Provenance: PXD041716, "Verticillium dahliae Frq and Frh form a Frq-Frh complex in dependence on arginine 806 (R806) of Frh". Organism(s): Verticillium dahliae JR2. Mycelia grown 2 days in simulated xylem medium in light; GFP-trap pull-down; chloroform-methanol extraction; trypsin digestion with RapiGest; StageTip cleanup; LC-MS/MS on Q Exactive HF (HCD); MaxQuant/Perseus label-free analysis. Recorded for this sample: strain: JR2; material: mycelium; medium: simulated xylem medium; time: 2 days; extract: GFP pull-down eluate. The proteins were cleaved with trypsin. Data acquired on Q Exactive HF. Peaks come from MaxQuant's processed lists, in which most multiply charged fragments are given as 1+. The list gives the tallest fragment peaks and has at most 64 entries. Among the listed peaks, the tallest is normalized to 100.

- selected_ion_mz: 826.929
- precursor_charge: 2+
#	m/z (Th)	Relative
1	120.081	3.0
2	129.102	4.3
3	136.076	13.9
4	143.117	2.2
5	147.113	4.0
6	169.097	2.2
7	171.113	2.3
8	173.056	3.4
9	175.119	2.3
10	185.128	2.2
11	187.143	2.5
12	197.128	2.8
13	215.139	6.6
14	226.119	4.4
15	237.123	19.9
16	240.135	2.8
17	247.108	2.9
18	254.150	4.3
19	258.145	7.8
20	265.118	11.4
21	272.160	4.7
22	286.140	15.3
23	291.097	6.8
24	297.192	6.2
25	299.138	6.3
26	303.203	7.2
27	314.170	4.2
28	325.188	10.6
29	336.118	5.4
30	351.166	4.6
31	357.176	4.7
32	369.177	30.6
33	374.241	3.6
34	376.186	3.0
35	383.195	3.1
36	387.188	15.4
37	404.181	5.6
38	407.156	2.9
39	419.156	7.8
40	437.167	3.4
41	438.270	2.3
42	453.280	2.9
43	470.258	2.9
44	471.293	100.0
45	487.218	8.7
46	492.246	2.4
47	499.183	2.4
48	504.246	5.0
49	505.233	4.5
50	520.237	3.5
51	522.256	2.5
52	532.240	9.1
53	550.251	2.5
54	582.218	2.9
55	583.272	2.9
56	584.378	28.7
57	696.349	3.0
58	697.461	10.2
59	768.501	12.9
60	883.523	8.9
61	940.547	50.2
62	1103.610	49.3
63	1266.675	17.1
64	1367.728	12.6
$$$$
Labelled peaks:
y1 +K: 147.113
y3 +GV: 303.203
y4 +A: 374.241
y5 +P: 471.293
y6 +L: 584.378
y7 +I: 697.461
y8 +A: 768.501
y9 +D: 883.523
y10 +G: 940.547
y11 +Y: 1103.610
y12 +Y: 1266.675
y13 +T: 1367.728
b2 +DG: 173.056
b3 +I: 286.140
b4 +T: 387.188
b5 +Y: 550.251
y1-H2O: 129.102
b4-H2O: 369.177
b5-H2O: 532.240
a3: 258.145
a5: 522.256
internal GI-CO: 143.117
internal PA: 169.097
internal GI: 171.113
internal AI: 185.128
internal IT-CO: 187.143
internal IT-H2O: 197.128
internal IT: 215.139
internal PAG: 226.119
internal TY-CO: 237.123
internal TY-H2O: 247.108
internal GIT-H2O: 254.150
internal TY: 265.118
internal GIT: 272.160
internal PAGV: 325.188
internal YGD: 336.118
internal GDAI: 357.176
internal YGDA: 407.156
internal YYGD: 499.183
Imm-Y: 136.076
Suggested sequence: DGITYYGDAILPAGVK - very high
Elemental formula: C76H117N17O24
Monoisotopic mass: 1651.8457 Da
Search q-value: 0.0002
Protein: Fumarylacetoacetase-like C-terminal domain-containing protein (BJF96_g4680, A0A2J8D4A6)
Protein's organism: Verticillium dahliae
Precursor neutral mass: 1651.843 Da
Residues the ladder does not order: D1-G2, G14-V15